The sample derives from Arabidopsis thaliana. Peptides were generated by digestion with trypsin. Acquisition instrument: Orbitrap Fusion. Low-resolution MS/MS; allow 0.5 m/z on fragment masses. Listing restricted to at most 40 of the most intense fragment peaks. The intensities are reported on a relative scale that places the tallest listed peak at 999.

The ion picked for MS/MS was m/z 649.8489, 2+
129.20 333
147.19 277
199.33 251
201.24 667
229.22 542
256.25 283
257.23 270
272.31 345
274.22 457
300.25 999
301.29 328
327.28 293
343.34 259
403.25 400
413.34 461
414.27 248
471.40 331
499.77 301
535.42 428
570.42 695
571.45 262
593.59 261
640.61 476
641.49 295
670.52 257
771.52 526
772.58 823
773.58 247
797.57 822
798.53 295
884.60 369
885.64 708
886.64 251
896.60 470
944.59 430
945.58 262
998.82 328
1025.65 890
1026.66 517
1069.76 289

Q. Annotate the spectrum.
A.
* 272.31 = y2 +PR
* 343.34 = y3 +A
* 471.40 = y4 +Q
* 570.42 = y5 +V
* 797.57 = y7 +NI
* 896.60 = y8 +V
* 1025.65 = y9 +E
* 593.59 = y10++ +C(+57.02)
* 274.22 = b2 +IC(+57.02)
* 403.25 = b3 +E
* 256.25 = b2-H2O
* 640.61 = precursor-H2O++
* 571.45 = y5 iso1
* 798.53 = y7 iso1
* 1026.66 = y9 iso1

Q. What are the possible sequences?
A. IC(+57.02)EVNIVQAPR - 99%

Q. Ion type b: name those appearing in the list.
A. b2 and b3.